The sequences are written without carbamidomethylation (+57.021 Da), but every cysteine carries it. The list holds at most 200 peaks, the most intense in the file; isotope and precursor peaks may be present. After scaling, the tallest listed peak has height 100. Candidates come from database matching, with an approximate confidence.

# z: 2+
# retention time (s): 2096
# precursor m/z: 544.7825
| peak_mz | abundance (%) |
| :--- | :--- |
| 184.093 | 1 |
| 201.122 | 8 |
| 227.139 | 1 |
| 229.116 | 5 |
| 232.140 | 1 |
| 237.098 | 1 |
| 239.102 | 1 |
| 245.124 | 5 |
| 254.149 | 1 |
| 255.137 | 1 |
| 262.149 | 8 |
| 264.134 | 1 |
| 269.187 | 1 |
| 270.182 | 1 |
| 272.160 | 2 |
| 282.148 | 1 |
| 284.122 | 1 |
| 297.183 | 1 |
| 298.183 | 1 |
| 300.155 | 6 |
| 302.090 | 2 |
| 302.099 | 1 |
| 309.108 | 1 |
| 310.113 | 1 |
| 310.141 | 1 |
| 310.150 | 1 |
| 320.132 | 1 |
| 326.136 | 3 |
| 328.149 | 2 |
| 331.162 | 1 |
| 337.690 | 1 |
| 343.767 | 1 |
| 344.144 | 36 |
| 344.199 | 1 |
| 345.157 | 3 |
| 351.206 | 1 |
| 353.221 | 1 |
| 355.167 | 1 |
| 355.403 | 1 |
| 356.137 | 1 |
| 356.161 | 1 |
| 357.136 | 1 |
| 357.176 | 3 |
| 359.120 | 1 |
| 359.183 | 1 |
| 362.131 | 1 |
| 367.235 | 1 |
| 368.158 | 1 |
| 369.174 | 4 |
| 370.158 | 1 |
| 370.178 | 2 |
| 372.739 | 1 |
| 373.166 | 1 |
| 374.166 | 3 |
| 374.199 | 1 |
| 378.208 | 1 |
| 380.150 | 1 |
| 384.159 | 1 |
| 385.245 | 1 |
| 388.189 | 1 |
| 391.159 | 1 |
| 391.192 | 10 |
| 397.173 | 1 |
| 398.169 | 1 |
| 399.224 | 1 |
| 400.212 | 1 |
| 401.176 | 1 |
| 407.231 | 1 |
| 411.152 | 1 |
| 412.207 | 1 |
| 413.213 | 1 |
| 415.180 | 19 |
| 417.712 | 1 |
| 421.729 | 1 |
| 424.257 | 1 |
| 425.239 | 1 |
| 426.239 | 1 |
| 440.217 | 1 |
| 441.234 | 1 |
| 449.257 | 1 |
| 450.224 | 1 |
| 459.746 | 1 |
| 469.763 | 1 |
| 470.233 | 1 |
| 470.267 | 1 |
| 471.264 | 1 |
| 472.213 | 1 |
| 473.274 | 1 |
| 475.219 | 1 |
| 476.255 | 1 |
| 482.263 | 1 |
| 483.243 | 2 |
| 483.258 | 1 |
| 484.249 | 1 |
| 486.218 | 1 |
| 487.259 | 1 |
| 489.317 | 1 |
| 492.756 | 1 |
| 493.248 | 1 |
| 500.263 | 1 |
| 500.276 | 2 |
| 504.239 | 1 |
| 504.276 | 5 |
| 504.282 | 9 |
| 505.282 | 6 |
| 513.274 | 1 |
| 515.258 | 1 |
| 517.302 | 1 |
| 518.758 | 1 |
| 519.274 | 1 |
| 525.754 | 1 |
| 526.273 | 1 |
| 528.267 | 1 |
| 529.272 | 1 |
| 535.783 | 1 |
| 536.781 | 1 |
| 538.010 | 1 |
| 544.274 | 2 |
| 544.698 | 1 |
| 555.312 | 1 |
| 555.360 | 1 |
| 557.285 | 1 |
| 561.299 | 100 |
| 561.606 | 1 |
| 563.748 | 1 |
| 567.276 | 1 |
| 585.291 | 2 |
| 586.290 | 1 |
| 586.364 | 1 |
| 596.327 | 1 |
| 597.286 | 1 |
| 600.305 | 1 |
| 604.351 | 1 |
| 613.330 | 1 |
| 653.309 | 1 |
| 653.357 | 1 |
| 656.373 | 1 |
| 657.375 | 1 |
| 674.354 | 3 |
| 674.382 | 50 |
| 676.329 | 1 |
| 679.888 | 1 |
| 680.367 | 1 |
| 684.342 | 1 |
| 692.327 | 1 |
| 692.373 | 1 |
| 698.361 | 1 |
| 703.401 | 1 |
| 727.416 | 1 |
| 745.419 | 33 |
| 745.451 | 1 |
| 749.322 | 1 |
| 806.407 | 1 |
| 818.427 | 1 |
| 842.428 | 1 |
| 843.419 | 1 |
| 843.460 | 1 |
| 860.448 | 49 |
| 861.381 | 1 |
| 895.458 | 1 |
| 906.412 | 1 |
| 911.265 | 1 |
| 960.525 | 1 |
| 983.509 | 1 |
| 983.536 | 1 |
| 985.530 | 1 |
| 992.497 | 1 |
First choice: DLDALGIESR [99%]
Modified residues: none
Formula: C45H77N13O18
Monoisotopic mass: 1087.5510 Da
Backbone bonds with an ion: 7 of 9
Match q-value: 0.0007
Protein match: GDP-perosamine synthase (per, Q9A9H3)
Organism: Caulobacter vibrioides
Measured neutral mass: 1087.550 Da
Residues the ladder does not order: D1-L2, S9-R10
Identified fragments:
201.122 a2
229.116 b2
245.124 y2-NH3
262.149 y2
300.155 LDA internal
326.136 b3-H2O
337.690 y6²⁺
344.144 b3
357.176 DALG internal
374.166 y3-NH3
391.192 y3
397.173 b4-H2O
415.180 b4
504.276 y4
528.267 b5
535.783 prec-H2O²⁺
561.299 y5
567.276 b6-H2O
585.291 b6
586.290 b6 isotope
656.373 y6-H2O
657.375 y6-H2O isotope
674.382 y6
680.367 b7-H2O
698.361 b7
727.416 y7-H2O
745.419 y7
842.428 y8-H2O
843.419 y8-NH3
860.448 y8

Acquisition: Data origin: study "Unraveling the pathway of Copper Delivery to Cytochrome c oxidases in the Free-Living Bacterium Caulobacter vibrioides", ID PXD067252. Biological source: Caulobacter vibrioides NA1000. The enzyme used for digestion was trypsin. Data were collected on timsTOF Pro.